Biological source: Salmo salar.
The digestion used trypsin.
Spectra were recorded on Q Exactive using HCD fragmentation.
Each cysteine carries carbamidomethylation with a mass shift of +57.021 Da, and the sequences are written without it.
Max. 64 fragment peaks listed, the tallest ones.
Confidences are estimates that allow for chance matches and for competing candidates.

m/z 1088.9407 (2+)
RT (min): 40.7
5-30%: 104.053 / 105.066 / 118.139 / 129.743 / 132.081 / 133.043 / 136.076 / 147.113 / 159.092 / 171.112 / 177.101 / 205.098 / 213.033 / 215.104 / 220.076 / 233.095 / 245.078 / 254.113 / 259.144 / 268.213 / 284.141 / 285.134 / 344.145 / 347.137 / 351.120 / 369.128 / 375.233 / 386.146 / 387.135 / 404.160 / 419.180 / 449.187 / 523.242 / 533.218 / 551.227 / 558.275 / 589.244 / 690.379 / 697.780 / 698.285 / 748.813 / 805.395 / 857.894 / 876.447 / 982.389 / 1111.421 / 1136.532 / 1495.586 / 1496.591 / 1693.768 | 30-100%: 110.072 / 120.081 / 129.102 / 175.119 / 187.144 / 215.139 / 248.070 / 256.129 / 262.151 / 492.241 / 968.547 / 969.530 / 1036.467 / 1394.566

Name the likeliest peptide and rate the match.
SCVGFMTPWESCQDETSR
Est. probability: 0.99
Runners-up: none

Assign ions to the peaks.
104.053 [imm M]; 120.081 [imm F]; 133.043 [imm C(cam)]; 159.092 [imm W]; 175.119 [y1]; 220.076 [a2]; 248.070 [b2]; 262.151 [y2]; 347.137 [b3]; 386.146 [b4-H2O]; 404.160 [b4]; 492.241 [y4]; 533.218 [b5-H2O]; 551.227 [b5]; 697.780 [y11²⁺]; 698.285 [y11²⁺+i]; 982.389 [y8]; 1111.421 [y9]; 1394.566 [y11]

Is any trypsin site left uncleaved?
Count: 0.

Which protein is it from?
Plasma protease C1 inhibitor (LOC106602690, A0A1S3RGH0), residues 229 to 246.

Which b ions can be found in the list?
b2, b3, b4 and b5.